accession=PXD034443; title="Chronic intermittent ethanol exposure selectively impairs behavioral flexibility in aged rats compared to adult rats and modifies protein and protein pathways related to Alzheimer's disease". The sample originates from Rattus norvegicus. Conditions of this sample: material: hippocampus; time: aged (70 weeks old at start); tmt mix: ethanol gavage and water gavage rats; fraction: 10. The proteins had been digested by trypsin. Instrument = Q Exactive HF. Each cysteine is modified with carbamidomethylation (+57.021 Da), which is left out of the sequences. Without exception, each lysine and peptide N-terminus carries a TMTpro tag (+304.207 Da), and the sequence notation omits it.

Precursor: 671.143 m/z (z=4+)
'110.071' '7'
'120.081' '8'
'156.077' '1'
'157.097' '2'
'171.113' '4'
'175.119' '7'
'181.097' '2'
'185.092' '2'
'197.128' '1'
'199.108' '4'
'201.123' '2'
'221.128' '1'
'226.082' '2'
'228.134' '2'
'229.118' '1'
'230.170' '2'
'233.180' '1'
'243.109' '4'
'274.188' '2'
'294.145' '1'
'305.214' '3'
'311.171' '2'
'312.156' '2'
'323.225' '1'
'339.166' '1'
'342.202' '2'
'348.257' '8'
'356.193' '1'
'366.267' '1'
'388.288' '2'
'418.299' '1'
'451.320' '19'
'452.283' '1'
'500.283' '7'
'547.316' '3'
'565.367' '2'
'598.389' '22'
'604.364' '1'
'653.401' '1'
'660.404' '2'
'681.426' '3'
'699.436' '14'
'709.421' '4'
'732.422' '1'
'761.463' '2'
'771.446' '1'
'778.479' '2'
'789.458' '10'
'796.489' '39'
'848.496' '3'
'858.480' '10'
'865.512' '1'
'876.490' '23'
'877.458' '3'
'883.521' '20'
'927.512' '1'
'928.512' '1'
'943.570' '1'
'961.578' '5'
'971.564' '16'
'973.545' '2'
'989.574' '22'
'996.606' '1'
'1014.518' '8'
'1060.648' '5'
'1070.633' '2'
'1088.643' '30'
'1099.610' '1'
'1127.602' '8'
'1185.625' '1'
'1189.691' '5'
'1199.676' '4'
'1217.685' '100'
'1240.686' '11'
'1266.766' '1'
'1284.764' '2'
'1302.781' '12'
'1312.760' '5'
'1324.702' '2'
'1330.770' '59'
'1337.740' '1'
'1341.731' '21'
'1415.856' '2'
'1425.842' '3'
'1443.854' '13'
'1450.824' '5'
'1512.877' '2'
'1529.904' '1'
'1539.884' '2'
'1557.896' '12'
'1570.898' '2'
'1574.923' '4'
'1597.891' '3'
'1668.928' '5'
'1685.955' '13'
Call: FLSHSLVELLNQISPTFK
Confidence in the match: 99%
Modified residues: only the fixed ones; Bond coverage: 16 of 17; Observed mass: 2680.543 Da; Order taken from the database: S3-H4
Labelled peaks:
  110.071 H immonium
  120.081 F immonium
  157.097 internal SP-28
  171.113 internal PT-28
  181.097 internal PT-18
  185.092 internal SP
  199.108 internal PT
  201.123 internal LS
  228.134 internal LN
  229.118 internal VE
  243.109 internal NQ
  305.214 intact tag
  342.202 internal LVE
  356.193 internal LNQ
  451.320 y1
  452.283 b1
  565.367 b2
  598.389 y2
  681.426 y3-18
  699.436 y3
  761.463 a4
  771.446 b4-18
  778.479 y4-18
  789.458 b4
  796.489 y4
  848.496 a5
  858.480 b5-18
  865.512 y5-18
  876.490 b5
  883.521 y5
  961.578 a6
  971.564 b6-18
  989.574 b6
  996.606 y6
  1060.648 a7
  1070.633 b7-18
  1088.643 b7
  1189.691 a8
  1199.676 b8-18
  1217.685 b8
  1302.781 a9
  1312.760 b9-18
  1330.770 b9
  1415.856 a10
  1425.842 b10-18
  1443.854 b10
  1529.904 a11
  1539.884 b11-18
  1557.896 b11
  1668.928 b12-17
  1685.955 b12